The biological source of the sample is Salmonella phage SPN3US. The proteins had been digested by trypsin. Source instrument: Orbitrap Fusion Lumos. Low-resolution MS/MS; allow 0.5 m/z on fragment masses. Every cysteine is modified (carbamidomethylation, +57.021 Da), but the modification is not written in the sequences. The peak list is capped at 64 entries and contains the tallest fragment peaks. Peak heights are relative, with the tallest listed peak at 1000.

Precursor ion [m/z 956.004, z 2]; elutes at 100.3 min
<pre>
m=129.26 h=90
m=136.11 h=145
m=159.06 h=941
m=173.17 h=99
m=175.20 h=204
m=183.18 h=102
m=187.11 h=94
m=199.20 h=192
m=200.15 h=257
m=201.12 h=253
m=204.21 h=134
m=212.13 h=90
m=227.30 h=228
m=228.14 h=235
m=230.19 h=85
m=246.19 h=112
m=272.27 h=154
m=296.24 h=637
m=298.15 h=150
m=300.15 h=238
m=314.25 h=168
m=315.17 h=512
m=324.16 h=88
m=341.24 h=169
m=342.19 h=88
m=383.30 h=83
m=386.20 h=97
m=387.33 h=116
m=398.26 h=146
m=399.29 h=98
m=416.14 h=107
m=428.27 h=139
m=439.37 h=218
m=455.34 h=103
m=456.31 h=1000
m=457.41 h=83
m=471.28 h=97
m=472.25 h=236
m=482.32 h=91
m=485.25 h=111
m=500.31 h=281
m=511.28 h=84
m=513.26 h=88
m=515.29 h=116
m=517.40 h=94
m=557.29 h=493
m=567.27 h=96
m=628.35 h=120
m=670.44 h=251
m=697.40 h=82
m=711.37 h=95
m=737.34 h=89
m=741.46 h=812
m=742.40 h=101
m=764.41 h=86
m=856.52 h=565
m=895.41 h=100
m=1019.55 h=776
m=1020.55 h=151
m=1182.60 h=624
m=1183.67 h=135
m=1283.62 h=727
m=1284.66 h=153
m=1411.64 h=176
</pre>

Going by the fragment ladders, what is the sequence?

With m/z 956.004 and charge 2+, the precursor has a neutral mass of 1909.993 Da.

The y series goes from the C-terminus, and its starting value is water plus a proton (19.018):
y1 175.20: +156.18 = R
y2 246.19: +70.99 = A
y4 456.31: +210.12 = a gap (could be L/I + P, in either order)
y5 557.29: +100.98 = T
y6 670.44: +113.15 = L/I
y7 741.46: +71.02 = A
y8 856.52: +115.06 = D
y9 1019.55: +163.03 = Y
y10 1182.60: +163.05 = Y
y11 1283.62: +101.02 = T
y12 1411.64: +128.02 = K/Q
From the last y ion to the intact peptide (MH+): 499.36 = residues not identified by this step

b ladder, starting at 1.007 for a proton, read from the N-terminus:
b2 201.12: +200.11 = a gap (could be A + E, or L/I + S, or T + V, in either order)
b3 314.25: +113.13 = L/I
b4 500.31: +186.06 = W
b5 628.35: +128.04 = K/Q

What the steps support is [200.11]LW(K/Q)TYYDALT[210.12]AR; they leave the rest open. L stands for leucine or isoleucine, which have the same mass.

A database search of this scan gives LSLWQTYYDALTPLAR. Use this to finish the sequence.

200.11 = LS (calculated 200.116)
210.12 = PL (calculated 210.137)
Peptide mass: 1909.994 Da (calculated).

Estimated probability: 99%
Peak annotations:
mz,ion
136.11,imm. Y
159.06,imm. W
173.17,a2+
175.20,y1+
183.18,b2-H2O+
201.12,b2+
228.14,y2-H2O+
246.19,y2+
296.24,b3-H2O+
314.25,b3+
341.24,y3-H2O+
456.31,y4+
457.41,y4+ 13C
472.25,a4+
482.32,b4-H2O+
500.31,b4+
557.29,y5+
628.35,b5+
670.44,y6+
711.37,b6-H2O+
741.46,y7+
742.40,y7+ 13C
856.52,y8+
1019.55,y9+
1020.55,y9+ 13C
1182.60,y10+
1183.67,y10+ 13C
1283.62,y11+
1284.66,y11+ 13C
1411.64,y12+